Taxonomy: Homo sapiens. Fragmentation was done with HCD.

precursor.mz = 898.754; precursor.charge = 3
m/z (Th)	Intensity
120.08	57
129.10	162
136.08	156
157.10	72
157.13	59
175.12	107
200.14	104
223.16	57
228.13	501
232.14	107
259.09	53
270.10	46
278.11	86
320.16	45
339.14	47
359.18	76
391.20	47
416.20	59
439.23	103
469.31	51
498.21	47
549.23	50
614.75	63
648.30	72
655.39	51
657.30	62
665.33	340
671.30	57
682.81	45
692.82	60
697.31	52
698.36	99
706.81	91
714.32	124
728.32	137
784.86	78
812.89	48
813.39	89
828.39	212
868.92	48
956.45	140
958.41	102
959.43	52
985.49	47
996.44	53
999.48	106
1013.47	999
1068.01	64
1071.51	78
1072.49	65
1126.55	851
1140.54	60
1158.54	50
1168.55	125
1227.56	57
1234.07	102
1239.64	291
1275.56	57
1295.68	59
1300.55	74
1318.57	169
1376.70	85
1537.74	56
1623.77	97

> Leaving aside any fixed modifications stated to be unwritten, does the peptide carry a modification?
Yes, it carries carbamylation on the N-terminus and carbamidomethylation on C13.

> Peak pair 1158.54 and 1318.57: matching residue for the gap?
It works out to 160.03, which fits cysteine (C) with carbamidomethylation (residue mass 160.03).

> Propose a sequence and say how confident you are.
[+43.0058]-ALMGGSHGGFISC[+57.0215]HLIGQYPETYR, secure, 99%

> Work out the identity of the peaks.
Imm-F at 120.08; Imm-Y at 136.08; y1 at 175.12; a2 at 200.14; b2 at 228.13; int. GGSH at 339.14; b3 at 359.18; b4 at 416.20; y3 at 439.23; int. ISC[+57.0215]H at 498.21; y5-NH3 at 648.30; y5 at 665.33; b7 at 697.31; b14(2+) at 728.32; b15(2+) at 784.86; y6 at 828.39; y14(2+) at 868.92; y7 at 956.45; b10 at 958.41; y8-NH3 at 996.44; y17(2+) at 999.48; y8 at 1013.47; y18(2+) at 1068.01; b11 at 1071.51; y9 at 1126.55; b12 at 1158.54; y21(2+) at 1168.55; y22(2+) at 1234.07; y10 at 1239.64; b13-H2O at 1300.55; b13 at 1318.57; y11 at 1376.70; y13 at 1623.77

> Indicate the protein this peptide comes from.
Acylamino-acid-releasing enzyme (APEH, P13798), residues 582 to 605.

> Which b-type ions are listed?
b2, b3, b4, b7, b10, b11, b12, b13, b14 and b15.

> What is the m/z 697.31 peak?
It is b7 at m/z 697.31: the first 7 residues (ALMGGSH), charge 1+.